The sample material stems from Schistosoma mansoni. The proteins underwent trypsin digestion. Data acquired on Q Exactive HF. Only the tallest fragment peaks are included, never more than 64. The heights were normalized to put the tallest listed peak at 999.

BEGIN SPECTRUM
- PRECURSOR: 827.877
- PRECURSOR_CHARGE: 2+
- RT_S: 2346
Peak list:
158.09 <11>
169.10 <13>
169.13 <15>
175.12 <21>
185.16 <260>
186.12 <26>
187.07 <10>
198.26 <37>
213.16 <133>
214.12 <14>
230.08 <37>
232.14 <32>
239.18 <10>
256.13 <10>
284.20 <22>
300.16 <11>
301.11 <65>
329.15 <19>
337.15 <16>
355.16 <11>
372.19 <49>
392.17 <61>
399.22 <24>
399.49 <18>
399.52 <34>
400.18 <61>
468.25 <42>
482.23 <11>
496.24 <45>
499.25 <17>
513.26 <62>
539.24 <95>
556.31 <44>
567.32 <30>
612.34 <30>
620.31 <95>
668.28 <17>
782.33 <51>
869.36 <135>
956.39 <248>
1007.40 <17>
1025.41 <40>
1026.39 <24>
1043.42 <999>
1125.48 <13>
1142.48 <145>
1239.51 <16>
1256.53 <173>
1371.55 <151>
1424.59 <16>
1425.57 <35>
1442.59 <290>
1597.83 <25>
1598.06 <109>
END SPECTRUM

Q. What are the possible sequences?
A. VIADNVSSSNEFC[Carbamidomethyl]GR
P(correct): 99%
Also possible: none close

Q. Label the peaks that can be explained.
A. y1-NH3 = 158.09 | y1 = 175.12 | a2 = 185.16 | int(NV-CO) = 186.12 | int(AD) = 187.07 | b2 = 213.16 | int(NV) = 214.12 | int(DN) = 230.08 | y2 = 232.14 | b3 = 284.20 | int(IAD) = 300.16 | int(ADN) = 301.11 | int(DNV) = 329.15 | y3 = 392.17 | b4 = 399.22 | int(ADNV) = 400.18 | b5-NH3 = 496.24 | b5 = 513.26 | y4 = 539.24 | b6 = 612.34 | y5 = 668.28 | y6 = 782.33 | y7 = 869.36 | y8 = 956.39 | y9-H2O = 1025.41 | y9-NH3 = 1026.39 | y9 = 1043.42 | y10 = 1142.48 | y11-NH3 = 1239.51 | y11 = 1256.53 | y12 = 1371.55 | y13-H2O = 1424.59 | y13-NH3 = 1425.57 | y13 = 1442.59

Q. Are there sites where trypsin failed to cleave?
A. No, none.